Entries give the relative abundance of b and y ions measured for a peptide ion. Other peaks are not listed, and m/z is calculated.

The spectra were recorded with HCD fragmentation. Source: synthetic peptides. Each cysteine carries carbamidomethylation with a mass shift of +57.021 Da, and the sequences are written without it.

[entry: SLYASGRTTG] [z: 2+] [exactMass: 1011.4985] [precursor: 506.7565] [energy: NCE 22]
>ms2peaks
[177.087, 2] (y2)
[201.123, 47] (b2)
[364.187, 33] (b3)
[406.698, 69] (y8++)
[435.224, 13] (b4)
[463.241, 4] (y9++)
[469.241, 5] (b9++)
[491.257, 23] (y5)
[522.256, 5] (b5)
[578.289, 61] (y6)
[649.326, 71] (y7)
[735.378, 2] (b7)
[812.390, 100] (y8)
[836.426, 2] (b8)
$$$$

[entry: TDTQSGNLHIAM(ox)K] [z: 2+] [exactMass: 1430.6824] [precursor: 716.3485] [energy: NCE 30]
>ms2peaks
[147.113, 23] (y1)
[217.082, 64] (b2)
[294.148, 25] (y2)
[318.130, 27] (b3)
[365.185, 72] (y3)
[478.269, 30] (y4)
[493.758, 7] (y9++)
[533.220, 9] (b5)
[557.787, 8] (y10++)
[608.311, 79] (y11++)
[615.328, 44] (y5)
[665.825, 11] (y12++)
[728.412, 6] (y6)
[817.369, 6] (b8)
[842.455, 10] (y7)
[899.477, 54] (y8)
[954.428, 29] (b9)
[986.509, 100] (y9)
[1067.512, 17] (b10)
[1114.567, 9] (y10)
[1138.549, 23] (b11)
[1215.615, 9] (y11)
$$$$

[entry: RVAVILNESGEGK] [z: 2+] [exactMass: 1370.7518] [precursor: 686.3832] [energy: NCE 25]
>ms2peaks
[147.113, 25] (y1)
[204.134, 97] (y2)
[333.177, 11] (y3)
[390.198, 24] (y4)
[426.282, 18] (b4)
[448.272, 6] (b8++)
[477.230, 58] (y5)
[539.366, 34] (b5)
[606.273, 13] (y6)
[652.450, 48] (b6)
[720.316, 16] (y7)
[766.493, 19] (b7)
[833.400, 22] (y8)
[895.536, 45] (b8)
[946.484, 11] (y9)
[982.568, 21] (b9)
[1039.589, 21] (b10)
[1116.589, 9] (y11)
[1168.632, 100] (b11)
[1215.658, 13] (y12)
[1225.654, 30] (b12)
$$$$

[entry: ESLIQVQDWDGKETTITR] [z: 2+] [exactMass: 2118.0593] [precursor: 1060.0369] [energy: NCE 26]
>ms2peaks
[175.119, 15] (y1)
[217.082, 6] (b2)
[276.167, 16] (y2)
[330.166, 68] (b3)
[389.251, 7] (y3)
[443.250, 29] (b4)
[490.298, 16] (y4)
[571.309, 23] (b5)
[591.346, 20] (y5)
[670.377, 26] (b6)
[720.389, 26] (y6)
[725.352, 7] (y12++)
[774.886, 19] (y13++)
[798.436, 9] (b7)
[838.916, 66] (y14++)
[848.484, 7] (y7)
[895.458, 46] (y15++)
[905.505, 85] (y8)
[913.463, 18] (b8)
[952.000, 20] (y16++)
[995.516, 16] (y17++)
[1020.532, 43] (y9)
[1099.542, 7] (b9)
[1206.611, 69] (y10)
[1214.569, 20] (b10)
[1321.638, 60] (y11)
[1449.697, 100] (y12)
[1548.765, 66] (y13)
[1676.824, 55] (y14)
$$$$

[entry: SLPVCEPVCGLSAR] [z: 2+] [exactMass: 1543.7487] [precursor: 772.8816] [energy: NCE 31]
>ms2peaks
[175.119, 3] (y1)
[201.123, 5] (b2)
[246.156, 1] (y2)
[298.176, 7] (b3)
[333.188, 5] (y3)
[397.245, 2] (b4)
[430.226, 10] (y8++)
[503.294, 7] (y5)
[574.763, 8] (y10++)
[624.297, 1] (y11++)
[663.324, 11] (y6)
[672.824, 69] (y12++)
[729.366, 2] (y13++)
[762.393, 4] (y7)
[859.445, 100] (y8)
[988.488, 28] (y9)
[1148.519, 62] (y10)
[1247.587, 11] (y11)
[1344.640, 13] (y12)
$$$$

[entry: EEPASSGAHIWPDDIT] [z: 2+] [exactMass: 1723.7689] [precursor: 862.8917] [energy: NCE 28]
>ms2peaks
[120.066, 11] (y1)
[233.150, 16] (y2)
[259.092, 41] (b2)
[348.177, 2] (y3)
[356.145, 5] (b3)
[427.182, 5] (b4)
[560.256, 100] (y5)
[729.305, 3] (b8)
[733.849, 52] (y14++)
[746.336, 34] (y6)
[746.821, 10] (b14++)
[803.363, 7] (b15++)
[866.364, 11] (b9)
[979.448, 30] (b10)
[996.479, 5] (y8)
[1124.537, 7] (y10)
[1165.527, 51] (b11)
[1211.569, 10] (y11)
[1298.601, 16] (y12)
[1369.638, 7] (y13)
[1377.607, 3] (b13)
[1466.691, 23] (y14)
[1492.634, 16] (b14)
$$$$

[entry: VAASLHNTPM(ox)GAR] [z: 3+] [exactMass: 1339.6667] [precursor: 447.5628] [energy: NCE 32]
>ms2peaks
[171.113, 74] (b2)
[175.119, 15] (y1)
[242.150, 3] (b3)
[246.156, 3] (y2)
[274.136, 10] (y5++)
[303.178, 12] (y3)
[450.213, 100] (y4)
[506.753, 16] (y9++)
[547.266, 49] (y5)
[548.266, 11] (b11++)
[550.269, 24] (y10++)
[585.788, 58] (y11++)
[621.306, 61] (y12++)
[648.313, 33] (y6)
[762.356, 68] (y7)
[794.416, 1] (b8)
[899.415, 25] (y8)
[1012.499, 2] (y9)
[1099.531, 2] (y10)
$$$$

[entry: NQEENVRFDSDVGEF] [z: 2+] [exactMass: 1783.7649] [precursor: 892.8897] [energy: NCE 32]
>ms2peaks
[166.086, 65] (y1)
[243.109, 75] (b2)
[295.129, 6] (y2)
[352.150, 9] (y3)
[372.151, 30] (b3)
[451.219, 5] (y4)
[501.194, 9] (b4)
[536.241, 2] (y9++)
[566.755, 3] (b9++)
[610.271, 2] (b10++)
[615.237, 5] (b5)
[667.784, 24] (b11++)
[714.305, 11] (b6)
[745.829, 3] (b13++)
[870.406, 20] (b7)
[1017.475, 5] (b8)
[1071.474, 27] (y9)
[1132.502, 30] (b9)
[1170.543, 9] (y10)
[1219.534, 7] (b10)
[1284.585, 18] (y11)
[1334.561, 100] (b11)
[1413.628, 18] (y12)
[1433.629, 17] (b12)
[1490.651, 26] (b13)
[1542.671, 28] (y13)
[1619.693, 7] (b14)
$$$$

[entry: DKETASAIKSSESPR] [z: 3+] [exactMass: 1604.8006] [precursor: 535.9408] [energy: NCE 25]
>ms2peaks
[244.129, 22] (b2)
[395.706, 11] (y7++)
[566.801, 11] (y11++)
[617.325, 44] (y12++)
[662.310, 33] (y6)
[681.847, 100] (y13++)
[816.410, 11] (b8)
$$$$